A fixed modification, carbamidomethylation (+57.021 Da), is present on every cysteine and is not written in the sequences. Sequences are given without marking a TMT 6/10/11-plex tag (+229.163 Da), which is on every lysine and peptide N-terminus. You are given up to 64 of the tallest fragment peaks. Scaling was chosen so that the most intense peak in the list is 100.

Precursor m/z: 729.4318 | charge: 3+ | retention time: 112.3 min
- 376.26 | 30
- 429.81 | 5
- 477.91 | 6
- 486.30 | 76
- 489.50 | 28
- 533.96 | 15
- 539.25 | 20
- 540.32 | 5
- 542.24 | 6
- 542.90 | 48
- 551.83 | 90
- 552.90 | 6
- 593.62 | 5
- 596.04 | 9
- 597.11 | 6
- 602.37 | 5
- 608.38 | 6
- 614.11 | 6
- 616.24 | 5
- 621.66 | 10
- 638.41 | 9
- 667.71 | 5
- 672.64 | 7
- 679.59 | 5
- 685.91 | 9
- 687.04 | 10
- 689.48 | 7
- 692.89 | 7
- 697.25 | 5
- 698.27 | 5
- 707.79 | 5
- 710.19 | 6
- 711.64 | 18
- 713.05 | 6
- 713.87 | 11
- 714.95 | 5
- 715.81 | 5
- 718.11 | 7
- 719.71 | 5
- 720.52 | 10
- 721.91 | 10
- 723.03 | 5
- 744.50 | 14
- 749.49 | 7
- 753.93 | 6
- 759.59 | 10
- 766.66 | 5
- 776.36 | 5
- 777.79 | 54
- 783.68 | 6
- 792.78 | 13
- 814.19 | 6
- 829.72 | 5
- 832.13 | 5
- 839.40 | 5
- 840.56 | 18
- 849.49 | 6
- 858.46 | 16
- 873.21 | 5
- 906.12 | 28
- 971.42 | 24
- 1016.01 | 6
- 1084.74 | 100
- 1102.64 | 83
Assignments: 376.26 [y1+], 489.50 [y2+], 602.37 [y3+], 689.48 [y4+], 1102.64 [y8+], 551.83 [y8++], 608.38 [y9++], 721.91 [y11++], 744.50 [b5+], 858.46 [b6+], 486.30 [b7++], 1084.74 [b8+], 542.90 [b8++], 749.49 [b12++], 792.78 [b13++], 849.49 [b14++], 906.12 [b15++], 759.59 [y5-NH3+], 533.96 [b8-H2O++], 840.56 [b14-H2O++ or b6-H2O+]
Proposed peptide: VQSSLNLIPDNSSLLK (99%)
From protein: NFATC2-interacting protein (Nfatc2ip, O09130)
Protein positions: 121-136
Residues the ladder does not order: V1-L5, P9-S12

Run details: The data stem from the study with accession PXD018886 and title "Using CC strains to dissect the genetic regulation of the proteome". Organism(s): Mus musculus. Sample details: material: liver; strain: Collaborative Cross inbred strains (mixed); mixed: 10 Collaborative Cross mice of both sexes plus pooled reference channel. Digested with trypsin. Precursors were fragmented using CID; instrument: Orbitrap Fusion Lumos. Fragment m/z values are accurate only to about 0.5.